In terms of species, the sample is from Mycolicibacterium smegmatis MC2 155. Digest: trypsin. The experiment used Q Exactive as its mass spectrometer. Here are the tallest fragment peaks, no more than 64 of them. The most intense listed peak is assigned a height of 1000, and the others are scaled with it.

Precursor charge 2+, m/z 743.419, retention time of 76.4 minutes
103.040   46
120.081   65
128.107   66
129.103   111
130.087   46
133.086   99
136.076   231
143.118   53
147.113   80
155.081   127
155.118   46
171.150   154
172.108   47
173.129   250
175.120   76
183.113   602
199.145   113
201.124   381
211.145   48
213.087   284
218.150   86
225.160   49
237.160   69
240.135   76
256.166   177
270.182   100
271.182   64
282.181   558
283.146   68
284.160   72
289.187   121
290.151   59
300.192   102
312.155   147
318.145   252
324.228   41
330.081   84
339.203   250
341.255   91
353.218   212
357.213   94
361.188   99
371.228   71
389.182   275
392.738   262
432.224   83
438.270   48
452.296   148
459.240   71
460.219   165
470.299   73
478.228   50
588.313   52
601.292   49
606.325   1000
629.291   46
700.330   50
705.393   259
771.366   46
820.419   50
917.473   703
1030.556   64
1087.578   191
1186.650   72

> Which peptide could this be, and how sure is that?
VTVVGLPDVPGYAAK (0.99)

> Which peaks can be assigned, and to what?
y1-H2O at 129.103; y1-NH3 at 130.087; Y immonium at 136.076; y1 at 147.113; int PG at 155.081; int VV-CO at 171.150; a2 at 173.129; b2-H2O at 183.113; int VV at 199.145; b2 at 201.124; int LP at 211.145; int PD at 213.087; y2 at 218.150; int VVG at 256.166; int VGL at 270.182; b3-H2O at 282.181; y3 at 289.187; b3 at 300.192; int PDV at 312.155; int PGY at 318.145; int TVVG at 357.213; int PGYA at 389.182; b5-H2O at 438.270; y9++ at 459.240; int PGYAA at 460.219; y6 at 606.325; int PDVPGY at 629.291; y7 at 705.393; y8 at 820.419; y9 at 917.473; y10 at 1030.556; y11 at 1087.578; y12 at 1186.650